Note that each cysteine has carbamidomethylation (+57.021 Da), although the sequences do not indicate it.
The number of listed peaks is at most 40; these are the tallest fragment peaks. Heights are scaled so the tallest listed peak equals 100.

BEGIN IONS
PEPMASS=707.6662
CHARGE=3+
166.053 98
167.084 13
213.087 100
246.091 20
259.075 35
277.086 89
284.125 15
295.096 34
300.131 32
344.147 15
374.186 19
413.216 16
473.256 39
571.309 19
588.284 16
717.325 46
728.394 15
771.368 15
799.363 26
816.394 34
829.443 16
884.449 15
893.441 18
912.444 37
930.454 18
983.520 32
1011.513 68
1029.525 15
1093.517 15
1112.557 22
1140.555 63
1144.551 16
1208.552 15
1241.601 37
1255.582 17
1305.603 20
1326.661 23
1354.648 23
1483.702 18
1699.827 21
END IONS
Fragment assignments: 166.053 = y(1) +M(ox), 295.096 = y(2) +E, 893.441 = y(7), 1093.517 = y(9) +AE, 1208.552 = y(10) +D, 1305.603 = y(11) +P, 246.091 = b(2) +MN, 374.186 = b(3) +K, 473.256 = b(4) +V, 588.284 = b(5) +D, 717.325 = b(6) +E, 816.394 = b(7) +V, 277.086 = y(2)-H2O, 728.394 = y(6)-CH4SO, 829.443 = y(7)-CH4SO, 1029.525 = y(9)-CH4SO, 1144.551 = y(10)-CH4SO, 1241.601 = y(11)-CH4SO, 799.363 = b(7)-NH3, 213.087 = int PD, 284.125 = int PDA, 344.147 = int VDE
Matches: {"MNKVDEVPDAETRELVEM(ox)": "99%"}
Mods: oxidation on M18; Formula: C87H145N23O34S2; Monoisotopic mass: 2119.9766 Da; Peptide ends: one end was not made by the enzyme; Stretches of unproven order: M1-N2, A10-E11, T12-V16

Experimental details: The specimen is from Caenorhabditis elegans. Recorded for this sample: strain: syp-4::ha(ie29); gfp::cosa-1(meIs8); genotype: HA-tagged SYP-4, GFP-tagged COSA-1; material: meiotic nuclei from germline; time: young adult (48 hours after L1); medium: peptone-enriched nematode growth medium with E. coli OP50; treatment: bait: anti-HA antibody (SYP-4::HA); extract: anti-HA immunoprecipitation, in-gel digestion. Proteins were subjected to digestion with chymotrypsin.